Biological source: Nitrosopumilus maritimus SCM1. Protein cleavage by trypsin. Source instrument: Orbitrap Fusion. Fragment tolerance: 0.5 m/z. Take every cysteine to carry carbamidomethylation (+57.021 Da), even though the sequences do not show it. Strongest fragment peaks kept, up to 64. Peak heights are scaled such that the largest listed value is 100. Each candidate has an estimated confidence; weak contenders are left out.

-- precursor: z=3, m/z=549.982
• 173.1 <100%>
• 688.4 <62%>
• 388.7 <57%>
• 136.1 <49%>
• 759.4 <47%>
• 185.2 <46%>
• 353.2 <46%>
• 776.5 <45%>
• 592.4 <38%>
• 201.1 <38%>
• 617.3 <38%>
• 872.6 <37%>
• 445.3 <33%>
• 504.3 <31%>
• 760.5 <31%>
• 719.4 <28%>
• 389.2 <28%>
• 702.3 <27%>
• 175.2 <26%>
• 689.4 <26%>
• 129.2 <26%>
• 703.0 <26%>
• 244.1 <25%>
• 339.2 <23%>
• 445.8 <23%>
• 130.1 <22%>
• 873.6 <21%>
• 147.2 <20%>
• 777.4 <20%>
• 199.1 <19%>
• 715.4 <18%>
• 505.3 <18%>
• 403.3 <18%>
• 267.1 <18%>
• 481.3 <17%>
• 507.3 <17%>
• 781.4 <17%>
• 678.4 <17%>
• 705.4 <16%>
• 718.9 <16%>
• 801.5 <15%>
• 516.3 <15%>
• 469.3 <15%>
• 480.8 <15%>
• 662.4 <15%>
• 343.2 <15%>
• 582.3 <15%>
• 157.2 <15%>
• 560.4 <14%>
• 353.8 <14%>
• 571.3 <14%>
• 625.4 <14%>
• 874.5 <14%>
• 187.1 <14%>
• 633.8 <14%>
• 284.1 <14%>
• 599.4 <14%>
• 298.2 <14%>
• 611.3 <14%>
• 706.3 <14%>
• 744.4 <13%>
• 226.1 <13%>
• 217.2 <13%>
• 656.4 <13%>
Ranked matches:
#1 RHPSNIALAAITLDR, probability 99%
Modifications: none; Calculated monoisotopic mass: 1646.9216 Da; Explained intensity: 40%; Bonds covered: 9 of 14; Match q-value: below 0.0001; Protein match: Luciferase family protein (Nmar_1109, A9A4M7); Residues: 88-102; Order not shown by the fragments: R1-N5, L13-D14
Peak identities:
• 173.1 <100%> unassigned
• 688.4 <62%> y6
• 388.7 <57%> b7 2+
• 136.1 <49%> unassigned
• 759.4 <47%> y7
• 185.2 <46%> unassigned
• 353.2 <46%> b6 2+
• 776.5 <45%> b7
• 592.4 <38%> b5
• 201.1 <38%> unassigned
• 617.3 <38%> y5
• 872.6 <37%> y8
• 445.3 <33%> b8 2+
• 504.3 <31%> y4
• 760.5 <31%> unassigned
• 719.4 <28%> unassigned
• 389.2 <28%> unassigned
• 702.3 <27%> unassigned
• 175.2 <26%> y1
• 689.4 <26%> y6 iso1
• 129.2 <26%> a1
• 703.0 <26%> unassigned
• 244.1 <25%> unassigned
• 339.2 <23%> unassigned
• 445.8 <23%> unassigned
• 130.1 <22%> unassigned
• 873.6 <21%> y8 iso1
• 147.2 <20%> unassigned
• 777.4 <20%> b7 iso1
• 199.1 <19%> unassigned
• 715.4 <18%> unassigned
• 505.3 <18%> unassigned
• 403.3 <18%> y3
• 267.1 <18%> unassigned
• 481.3 <17%> unassigned
• 507.3 <17%> unassigned
• 781.4 <17%> unassigned
• 678.4 <17%> unassigned
• 705.4 <16%> b6
• 718.9 <16%> unassigned
• 801.5 <15%> unassigned
• 516.3 <15%> b10 2+
• 469.3 <15%> unassigned
• 480.8 <15%> b9 2+
• 662.4 <15%> unassigned
• 343.2 <15%> unassigned
• 582.3 <15%> unassigned
• 157.2 <15%> unassigned
• 560.4 <14%> unassigned
• 353.8 <14%> unassigned
• 571.3 <14%> unassigned
• 625.4 <14%> unassigned
• 874.5 <14%> unassigned
• 187.1 <14%> unassigned
• 633.8 <14%> unassigned
• 284.1 <14%> unassigned
• 599.4 <14%> y5-H2O
• 298.2 <14%> unassigned
• 611.3 <14%> unassigned
• 706.3 <14%> unassigned
• 744.4 <13%> unassigned
• 226.1 <13%> unassigned
• 217.2 <13%> unassigned
• 656.4 <13%> unassigned